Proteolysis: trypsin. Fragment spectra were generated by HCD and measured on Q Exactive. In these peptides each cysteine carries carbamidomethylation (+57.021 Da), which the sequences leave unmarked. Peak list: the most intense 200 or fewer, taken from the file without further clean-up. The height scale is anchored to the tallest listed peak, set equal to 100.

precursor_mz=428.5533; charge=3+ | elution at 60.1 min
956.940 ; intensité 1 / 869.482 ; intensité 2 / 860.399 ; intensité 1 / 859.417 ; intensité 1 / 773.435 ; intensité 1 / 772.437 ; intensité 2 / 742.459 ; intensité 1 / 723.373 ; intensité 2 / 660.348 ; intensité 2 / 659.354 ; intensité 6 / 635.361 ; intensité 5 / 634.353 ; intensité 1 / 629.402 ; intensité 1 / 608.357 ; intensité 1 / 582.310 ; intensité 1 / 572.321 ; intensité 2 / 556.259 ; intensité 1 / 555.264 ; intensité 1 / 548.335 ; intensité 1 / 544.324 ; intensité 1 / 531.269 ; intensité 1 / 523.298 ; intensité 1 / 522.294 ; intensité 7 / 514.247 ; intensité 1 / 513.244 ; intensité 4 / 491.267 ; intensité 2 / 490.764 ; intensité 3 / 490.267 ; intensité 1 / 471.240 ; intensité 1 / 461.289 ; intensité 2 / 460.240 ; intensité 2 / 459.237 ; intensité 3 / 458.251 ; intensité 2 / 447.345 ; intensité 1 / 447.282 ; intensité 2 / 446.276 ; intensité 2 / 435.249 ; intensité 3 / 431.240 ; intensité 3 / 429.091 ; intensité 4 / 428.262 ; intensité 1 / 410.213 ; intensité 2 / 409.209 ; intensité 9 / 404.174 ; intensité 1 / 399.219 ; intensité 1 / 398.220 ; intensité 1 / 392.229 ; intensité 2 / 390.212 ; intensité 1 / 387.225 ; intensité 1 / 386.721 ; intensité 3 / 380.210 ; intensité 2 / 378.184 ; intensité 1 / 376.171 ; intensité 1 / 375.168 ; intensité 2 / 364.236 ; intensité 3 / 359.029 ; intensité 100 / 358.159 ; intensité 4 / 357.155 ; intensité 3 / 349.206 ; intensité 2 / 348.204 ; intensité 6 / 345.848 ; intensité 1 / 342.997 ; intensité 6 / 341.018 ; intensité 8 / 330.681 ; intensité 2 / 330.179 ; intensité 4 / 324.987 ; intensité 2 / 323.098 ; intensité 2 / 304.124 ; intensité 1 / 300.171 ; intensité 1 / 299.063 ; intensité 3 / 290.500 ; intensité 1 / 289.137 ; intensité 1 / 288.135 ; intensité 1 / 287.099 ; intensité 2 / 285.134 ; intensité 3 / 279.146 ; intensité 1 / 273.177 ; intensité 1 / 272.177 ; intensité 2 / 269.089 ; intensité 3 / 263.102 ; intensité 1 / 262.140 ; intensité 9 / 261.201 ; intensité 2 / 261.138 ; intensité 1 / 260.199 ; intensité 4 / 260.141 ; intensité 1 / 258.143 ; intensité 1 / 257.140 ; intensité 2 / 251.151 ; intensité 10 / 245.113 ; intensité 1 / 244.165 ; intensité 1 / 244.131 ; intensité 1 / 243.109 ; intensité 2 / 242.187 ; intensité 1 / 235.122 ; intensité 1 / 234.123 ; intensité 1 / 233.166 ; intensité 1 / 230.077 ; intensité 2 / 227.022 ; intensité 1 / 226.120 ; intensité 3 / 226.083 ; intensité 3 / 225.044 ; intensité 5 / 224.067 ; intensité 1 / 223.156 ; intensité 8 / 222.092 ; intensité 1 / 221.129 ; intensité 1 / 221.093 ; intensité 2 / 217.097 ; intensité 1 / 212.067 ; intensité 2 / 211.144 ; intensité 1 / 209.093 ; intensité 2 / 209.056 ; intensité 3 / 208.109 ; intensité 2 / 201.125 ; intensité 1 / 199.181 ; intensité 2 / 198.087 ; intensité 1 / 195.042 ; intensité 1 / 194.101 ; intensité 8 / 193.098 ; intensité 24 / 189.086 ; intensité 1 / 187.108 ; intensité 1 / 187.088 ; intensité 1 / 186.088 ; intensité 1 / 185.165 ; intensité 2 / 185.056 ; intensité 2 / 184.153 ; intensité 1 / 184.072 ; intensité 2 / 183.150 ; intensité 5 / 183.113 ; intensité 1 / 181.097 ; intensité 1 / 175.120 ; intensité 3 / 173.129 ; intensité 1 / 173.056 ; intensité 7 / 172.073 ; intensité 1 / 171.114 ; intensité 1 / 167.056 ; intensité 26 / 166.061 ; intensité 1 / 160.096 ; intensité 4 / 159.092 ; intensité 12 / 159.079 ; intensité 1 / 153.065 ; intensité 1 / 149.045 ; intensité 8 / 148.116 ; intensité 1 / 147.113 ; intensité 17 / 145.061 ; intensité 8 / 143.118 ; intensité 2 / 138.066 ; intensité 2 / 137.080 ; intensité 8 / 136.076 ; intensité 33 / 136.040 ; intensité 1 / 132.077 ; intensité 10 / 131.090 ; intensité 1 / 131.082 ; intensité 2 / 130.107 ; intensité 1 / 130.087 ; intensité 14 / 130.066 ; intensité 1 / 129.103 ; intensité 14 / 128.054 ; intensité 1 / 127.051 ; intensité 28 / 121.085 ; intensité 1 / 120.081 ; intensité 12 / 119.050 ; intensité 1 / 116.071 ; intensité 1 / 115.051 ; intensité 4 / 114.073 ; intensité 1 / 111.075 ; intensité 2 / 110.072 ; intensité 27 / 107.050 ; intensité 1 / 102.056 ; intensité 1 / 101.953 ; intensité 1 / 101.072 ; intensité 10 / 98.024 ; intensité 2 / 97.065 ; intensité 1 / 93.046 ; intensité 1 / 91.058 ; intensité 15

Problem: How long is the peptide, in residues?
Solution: The peptide is 11 residues long.

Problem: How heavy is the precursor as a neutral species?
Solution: First m/z − 1.00728, then × 3: 1282.638 Da.

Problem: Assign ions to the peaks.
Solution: 147.113 y1, 262.140 y2, 409.209 y3, 522.294 y4, 659.354 y5, 330.179 y5++, 772.437 y6, 386.721 y6++, 869.482 y7, 435.249 y7++, 173.056 b2, 287.099 b3, 129.103 y1-H2O, 130.087 y1-NH3, 244.131 y2-H2O, 245.113 y2-NH3, 490.764 y8-NH3++, 269.089 b3-H2O, 145.061 a2, 348.204 PLH internal, 364.236 LHI internal, 398.220 HIF internal, 461.289 PLHI internal, 513.244 HIFD internal, 608.357 PLHIF internal, 101.072 imm. Q, 110.072 imm. H, 120.081 imm. F, 111.075 imm. H isotope, 121.085 imm. F isotope, 130.107 y1-H2O isotope, 131.090 y1-NH3 isotope, 148.116 y1 isotope, 330.681 y5++ isotope, 349.206 PLH internal isotope, 387.225 y6++ isotope, 410.213 y3 isotope, 491.267 y8-NH3++ isotope, 514.247 HIFD internal isotope, 523.298 y4 isotope, 773.435 y6 isotope

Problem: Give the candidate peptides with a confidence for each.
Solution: GDNQPLHIFDK
Match probability: 0.99
Alternative assignments: -

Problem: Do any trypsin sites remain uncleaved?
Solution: None present.